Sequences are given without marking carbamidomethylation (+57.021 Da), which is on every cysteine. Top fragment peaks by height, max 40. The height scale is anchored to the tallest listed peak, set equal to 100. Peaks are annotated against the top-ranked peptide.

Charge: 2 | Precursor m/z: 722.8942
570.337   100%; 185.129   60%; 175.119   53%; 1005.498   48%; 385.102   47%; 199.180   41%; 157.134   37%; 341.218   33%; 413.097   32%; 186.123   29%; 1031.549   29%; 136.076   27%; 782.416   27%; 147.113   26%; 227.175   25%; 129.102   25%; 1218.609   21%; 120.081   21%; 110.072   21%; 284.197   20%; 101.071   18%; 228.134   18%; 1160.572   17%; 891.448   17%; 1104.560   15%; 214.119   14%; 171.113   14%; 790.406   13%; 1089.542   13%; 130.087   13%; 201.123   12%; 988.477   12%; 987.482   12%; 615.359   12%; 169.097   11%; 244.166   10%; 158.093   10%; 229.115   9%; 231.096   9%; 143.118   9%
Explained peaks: 175.119 (y1), 1005.498 (y9), 199.180 (a2), 341.218 (b3), 227.175 (b2), 1218.609 (y11), 891.448 (y8), 1104.560 (y10), 790.406 (y7), 988.477 (y9-NH3), 987.482 (y9-H2O), 158.093 (y1-NH3)
Leading candidate: LLNVNTNTSEALR
Posterior probability: 0.99
Formula: C60H105N19O22; Monoisotopic mass: 1443.7682 Da; Mass error: +3.9 ppm; Explained intensity: 31%; Cleavages seen: 6 of 12; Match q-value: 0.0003; Protein match: GPI inositol-deacylase (CELE_F17H10.1, G5ECN2); Protein positions: 40-52; Taxon: Caenorhabditis elegans; Precursor neutral mass: 1443.774 Da; Stretches of unproven order: N7-L12

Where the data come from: Species listed for the study: Caenorhabditis elegans and Homo sapiens. Peptides were produced with trypsin as the protease. MS2 spectra: HCD, acquired on Q Exactive HF.